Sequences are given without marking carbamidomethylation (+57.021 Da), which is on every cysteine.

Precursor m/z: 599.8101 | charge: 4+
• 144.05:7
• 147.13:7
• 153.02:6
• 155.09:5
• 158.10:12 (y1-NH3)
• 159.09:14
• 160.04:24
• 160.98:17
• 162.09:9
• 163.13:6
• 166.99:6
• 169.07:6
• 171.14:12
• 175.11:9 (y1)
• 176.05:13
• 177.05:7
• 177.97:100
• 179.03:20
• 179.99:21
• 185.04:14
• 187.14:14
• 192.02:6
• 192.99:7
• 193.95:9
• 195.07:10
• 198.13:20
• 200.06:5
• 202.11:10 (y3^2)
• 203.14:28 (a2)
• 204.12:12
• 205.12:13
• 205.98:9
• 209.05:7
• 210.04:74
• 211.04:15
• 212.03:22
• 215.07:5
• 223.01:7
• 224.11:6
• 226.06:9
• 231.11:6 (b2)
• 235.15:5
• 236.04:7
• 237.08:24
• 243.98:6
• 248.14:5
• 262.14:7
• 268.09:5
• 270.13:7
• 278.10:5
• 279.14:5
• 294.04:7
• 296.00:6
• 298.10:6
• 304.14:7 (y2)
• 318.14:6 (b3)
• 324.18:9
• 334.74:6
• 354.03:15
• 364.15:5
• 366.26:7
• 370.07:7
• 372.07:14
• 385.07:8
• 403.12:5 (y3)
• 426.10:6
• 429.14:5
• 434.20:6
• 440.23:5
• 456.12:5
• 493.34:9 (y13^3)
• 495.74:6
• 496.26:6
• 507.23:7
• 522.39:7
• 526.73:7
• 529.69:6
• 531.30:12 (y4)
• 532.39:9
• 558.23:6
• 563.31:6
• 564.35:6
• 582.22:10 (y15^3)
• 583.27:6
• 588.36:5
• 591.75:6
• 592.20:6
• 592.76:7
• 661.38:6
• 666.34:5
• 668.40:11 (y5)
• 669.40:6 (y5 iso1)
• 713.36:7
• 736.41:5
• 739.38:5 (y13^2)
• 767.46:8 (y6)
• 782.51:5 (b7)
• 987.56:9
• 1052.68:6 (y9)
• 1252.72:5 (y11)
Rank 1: MVSVHVEHPQEASVVVHQVER
ID confidence: 0.99
Modified residues: none
Calculated monoisotopic mass: 2395.2067 Da
Error: +1.9 ppm
Measured neutral mass: 2395.211 Da
Peptide ends: one end was not made by the enzyme
Residues the ladder does not order: M1-V2, V4-V6, P9-Q10, E11-A12, S13-V15

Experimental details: Proteolysis: trypsin. How were the ions fragmented? By HCD. The fragment scans are low resolution (about ±0.5 m/z).